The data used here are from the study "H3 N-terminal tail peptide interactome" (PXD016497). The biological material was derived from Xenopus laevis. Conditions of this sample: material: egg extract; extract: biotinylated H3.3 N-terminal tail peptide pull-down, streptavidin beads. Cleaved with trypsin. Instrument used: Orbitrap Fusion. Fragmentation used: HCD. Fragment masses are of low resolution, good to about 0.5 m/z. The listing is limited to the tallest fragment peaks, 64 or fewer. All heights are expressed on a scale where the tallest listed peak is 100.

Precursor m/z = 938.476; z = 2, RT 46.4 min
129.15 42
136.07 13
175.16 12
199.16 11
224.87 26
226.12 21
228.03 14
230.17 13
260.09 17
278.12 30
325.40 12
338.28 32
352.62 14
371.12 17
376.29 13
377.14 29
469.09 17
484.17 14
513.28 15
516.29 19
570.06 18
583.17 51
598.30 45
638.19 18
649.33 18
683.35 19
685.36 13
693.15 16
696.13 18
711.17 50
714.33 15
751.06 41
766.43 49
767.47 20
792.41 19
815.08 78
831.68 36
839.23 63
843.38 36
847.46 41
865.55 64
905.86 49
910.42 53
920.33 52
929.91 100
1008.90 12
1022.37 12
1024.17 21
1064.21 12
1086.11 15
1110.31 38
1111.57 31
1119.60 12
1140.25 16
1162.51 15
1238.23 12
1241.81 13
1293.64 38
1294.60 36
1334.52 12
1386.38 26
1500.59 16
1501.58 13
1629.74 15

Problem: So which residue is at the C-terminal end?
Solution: Lysine (K)

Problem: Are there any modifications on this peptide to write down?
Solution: The answer is yes: acetylation on the N-terminus.

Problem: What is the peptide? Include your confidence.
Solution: {"(+42.01)-GDRPDLGEIDKFDKTK": "99%"}

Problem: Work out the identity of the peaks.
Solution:
129.15,y1-H2O
230.17,y2-H2O
371.12,b3
376.29,y3
583.17,b5
638.19,y5
696.13,b6
751.06,b13 2+
766.43,y6
767.47,y6 13C
815.08,b14 2+
831.68,y14 2+
865.55,b15 2+
1110.31,b10
1162.51,y10-H2O
1293.64,y11
1294.60,y11 13C
1500.59,b13
1501.58,b13 13C

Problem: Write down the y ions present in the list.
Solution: y3, y5, y6, y11 and y14.

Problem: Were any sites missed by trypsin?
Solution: Yes; the enzyme missed 2, after K11 and K14.

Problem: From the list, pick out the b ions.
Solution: b3, b5, b6, b10, b13, b14 and b15.

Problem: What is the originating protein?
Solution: Thymosin beta (LOC108706821, A0A1L8HMZ9), residues 2 to 17.